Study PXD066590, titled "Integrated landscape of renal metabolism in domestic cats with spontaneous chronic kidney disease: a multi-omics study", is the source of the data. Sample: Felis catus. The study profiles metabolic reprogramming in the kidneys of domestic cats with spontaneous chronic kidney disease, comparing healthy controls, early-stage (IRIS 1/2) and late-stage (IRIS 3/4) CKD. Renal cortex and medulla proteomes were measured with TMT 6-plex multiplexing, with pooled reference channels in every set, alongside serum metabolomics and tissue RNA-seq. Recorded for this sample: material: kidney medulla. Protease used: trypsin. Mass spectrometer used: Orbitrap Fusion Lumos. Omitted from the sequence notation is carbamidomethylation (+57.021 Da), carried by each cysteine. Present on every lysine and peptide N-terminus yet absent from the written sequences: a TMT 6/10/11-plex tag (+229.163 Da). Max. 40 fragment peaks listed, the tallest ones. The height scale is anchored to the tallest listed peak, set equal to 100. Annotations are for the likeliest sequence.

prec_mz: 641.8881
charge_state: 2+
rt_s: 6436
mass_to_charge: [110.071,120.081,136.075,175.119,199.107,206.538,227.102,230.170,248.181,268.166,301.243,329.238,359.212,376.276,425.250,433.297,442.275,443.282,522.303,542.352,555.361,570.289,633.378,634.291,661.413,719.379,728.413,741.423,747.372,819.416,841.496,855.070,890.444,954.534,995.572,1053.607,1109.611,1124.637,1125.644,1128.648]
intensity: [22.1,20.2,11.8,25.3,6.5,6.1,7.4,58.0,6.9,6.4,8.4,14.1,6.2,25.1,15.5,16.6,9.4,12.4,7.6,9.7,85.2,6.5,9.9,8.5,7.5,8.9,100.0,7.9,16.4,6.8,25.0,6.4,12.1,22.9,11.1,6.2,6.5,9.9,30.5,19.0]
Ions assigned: 175.119 [y1 +R], 442.275 [y4 +PGL], 555.361 [y5 +L], 741.423 [y7 +AD], 954.534 [y9 +NV], 329.238 [b1 +V], 443.282 [b2 +N], 542.352 [b3 +V], 728.413 [b5 +AD], 841.496 [b6 +L], 995.572 [b8 +PG], 425.250 [y4-NH3], 301.243 [a1], 633.378 [parent-NH3(2+)], 268.166 [internal-LPG], 230.170 [intact tag]
Peptide call: VNVADLPGLR (99%)
Molecular formula: C54[13C]4H100N15[15N]O16; Precursor error: +0.7 ppm; Share of listed intensity explained: 60%; Cleavages seen: 7 of 9; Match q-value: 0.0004; Protein match: C4a anaphylatoxin (A0ABI7YU38); Residues: 433-442; Observed mass: 1281.762 Da